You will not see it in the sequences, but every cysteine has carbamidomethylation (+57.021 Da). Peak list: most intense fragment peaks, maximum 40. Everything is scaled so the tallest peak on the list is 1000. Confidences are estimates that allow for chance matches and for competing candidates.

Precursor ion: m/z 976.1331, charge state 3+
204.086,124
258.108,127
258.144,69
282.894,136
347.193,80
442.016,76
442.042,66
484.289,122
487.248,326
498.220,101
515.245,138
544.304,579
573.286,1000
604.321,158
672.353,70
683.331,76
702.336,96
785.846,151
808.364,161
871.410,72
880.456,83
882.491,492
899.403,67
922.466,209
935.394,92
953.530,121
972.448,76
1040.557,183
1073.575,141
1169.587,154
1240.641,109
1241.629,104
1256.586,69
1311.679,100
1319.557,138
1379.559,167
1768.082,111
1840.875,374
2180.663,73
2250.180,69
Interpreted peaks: 347.19 [y3+] | 573.29 [y5+] | 672.35 [y6+] | 882.49 [y8+] | 953.53 [y9+] | 1040.56 [y10+] | 1169.59 [y11+] | 1240.64 [y12+] | 1311.68 [y13+] | 258.14 [b2+] | 515.25 [b4+] | 683.33 [b6+] | 871.41 [b8+] | 972.45 [b9+] | 808.36 [b15++] | 498.22 [b4-NH3+] | 935.39 [b18-NH3++] | 487.25 [a4+] | 258.11 [int EQ]
Proposed peptide: KEEQPASTTSNGQQEAAESAPLVPEAEK
Reliability: almost certain, 99%
Mods: none
Formula: C121H196N34O50
Theoretical neutral mass: 2925.3840 Da
Precursor mass error: -2.2 ppm
Intensity explained: 53%

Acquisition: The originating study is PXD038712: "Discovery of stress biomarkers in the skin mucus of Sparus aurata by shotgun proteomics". The sample analysed here came from Sparus aurata. The sample: material: skin mucus; treatment: hypoxia. Proteolysis was carried out with trypsin. Mass spectrometer used: Q Exactive.